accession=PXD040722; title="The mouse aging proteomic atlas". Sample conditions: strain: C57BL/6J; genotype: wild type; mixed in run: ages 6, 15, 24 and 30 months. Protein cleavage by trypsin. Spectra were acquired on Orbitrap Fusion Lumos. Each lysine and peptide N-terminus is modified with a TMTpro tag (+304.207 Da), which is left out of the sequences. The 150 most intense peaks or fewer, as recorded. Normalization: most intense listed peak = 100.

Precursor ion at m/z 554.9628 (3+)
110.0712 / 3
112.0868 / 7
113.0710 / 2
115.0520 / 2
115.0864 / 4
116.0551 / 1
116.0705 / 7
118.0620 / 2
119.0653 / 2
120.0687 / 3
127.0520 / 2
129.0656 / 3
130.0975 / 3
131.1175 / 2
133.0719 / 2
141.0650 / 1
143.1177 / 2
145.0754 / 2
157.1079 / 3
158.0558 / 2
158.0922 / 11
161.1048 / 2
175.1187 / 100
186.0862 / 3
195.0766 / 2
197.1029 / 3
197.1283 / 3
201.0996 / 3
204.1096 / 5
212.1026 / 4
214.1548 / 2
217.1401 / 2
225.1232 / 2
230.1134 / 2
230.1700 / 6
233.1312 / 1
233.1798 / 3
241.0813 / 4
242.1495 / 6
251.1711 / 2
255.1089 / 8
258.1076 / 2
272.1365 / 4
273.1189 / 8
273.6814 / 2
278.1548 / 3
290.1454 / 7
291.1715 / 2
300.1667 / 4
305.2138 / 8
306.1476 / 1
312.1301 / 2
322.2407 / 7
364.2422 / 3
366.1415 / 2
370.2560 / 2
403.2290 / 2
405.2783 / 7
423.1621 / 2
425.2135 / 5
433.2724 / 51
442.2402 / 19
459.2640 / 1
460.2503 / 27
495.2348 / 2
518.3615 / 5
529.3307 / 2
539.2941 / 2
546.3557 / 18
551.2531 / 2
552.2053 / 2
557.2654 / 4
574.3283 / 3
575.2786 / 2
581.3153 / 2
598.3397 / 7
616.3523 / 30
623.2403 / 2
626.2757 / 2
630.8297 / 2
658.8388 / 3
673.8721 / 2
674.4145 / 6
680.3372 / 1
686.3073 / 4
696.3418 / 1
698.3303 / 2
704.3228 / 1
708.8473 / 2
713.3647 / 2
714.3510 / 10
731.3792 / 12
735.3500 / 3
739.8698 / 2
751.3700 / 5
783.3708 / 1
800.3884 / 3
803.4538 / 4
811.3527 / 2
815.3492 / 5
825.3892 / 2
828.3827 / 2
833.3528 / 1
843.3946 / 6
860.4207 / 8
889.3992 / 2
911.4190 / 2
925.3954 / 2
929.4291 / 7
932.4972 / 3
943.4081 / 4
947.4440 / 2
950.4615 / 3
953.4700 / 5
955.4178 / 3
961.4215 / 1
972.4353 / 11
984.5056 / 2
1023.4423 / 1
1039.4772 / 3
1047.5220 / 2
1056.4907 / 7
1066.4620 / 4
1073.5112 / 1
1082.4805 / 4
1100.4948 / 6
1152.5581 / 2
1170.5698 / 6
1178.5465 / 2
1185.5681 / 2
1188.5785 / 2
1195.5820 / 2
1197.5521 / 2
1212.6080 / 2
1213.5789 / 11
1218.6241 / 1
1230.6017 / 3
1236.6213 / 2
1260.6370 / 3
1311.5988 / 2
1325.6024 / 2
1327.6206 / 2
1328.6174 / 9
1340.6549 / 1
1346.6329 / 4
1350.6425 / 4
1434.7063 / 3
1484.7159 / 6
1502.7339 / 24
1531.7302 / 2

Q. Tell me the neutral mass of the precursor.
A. 1661.867 Da = 3 × (m/z − 1.00728).

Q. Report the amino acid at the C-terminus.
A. That is arginine (R).

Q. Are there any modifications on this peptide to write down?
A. No, none to report.

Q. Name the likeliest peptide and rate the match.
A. QLQEEDRGIDR
Assignment confidence: 99%

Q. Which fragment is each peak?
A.
112.09  imm(R-NH3)
157.11  y1-H2O
158.09  y1-NH3
175.12  y1
214.15  int. LQ-CO
230.11  int. QE-CO
242.15  int. LQ
258.11  int. QE
272.14  y2-H2O
273.12  y2-NH3
290.15  y2
300.17  y5-NH3^2
305.21  whole tag
403.23  y3
405.28  a1
433.27  b1
442.24  y4-H2O
460.25  y4
495.23  y8^2
518.36  a2
529.33  b2-NH3
546.36  b2
598.34  y5-H2O
616.35  y5
630.83  b8^2
674.41  b3
713.36  y6-H2O
714.35  y6-NH3
731.38  y6
803.45  b4
843.39  y7-NH3
860.42  y7
932.50  b5
972.44  y8-NH3
1047.52  b6
1100.49  y9-NH3
1213.58  y10-NH3
1230.60  y10
1260.64  b8

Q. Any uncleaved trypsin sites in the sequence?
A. Yes; the enzyme missed 1, after R7.

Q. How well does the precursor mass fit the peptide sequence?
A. Since the calculated m/z is 554.9625, the error works out to +0.5 ppm.

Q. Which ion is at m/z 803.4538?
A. The ion at m/z 803.4538 is b4, corresponding to the first 4 residues (QLQE), charge 1+.

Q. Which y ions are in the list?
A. y1, y2, y3, y4, y5, y6, y7, y8 and y10.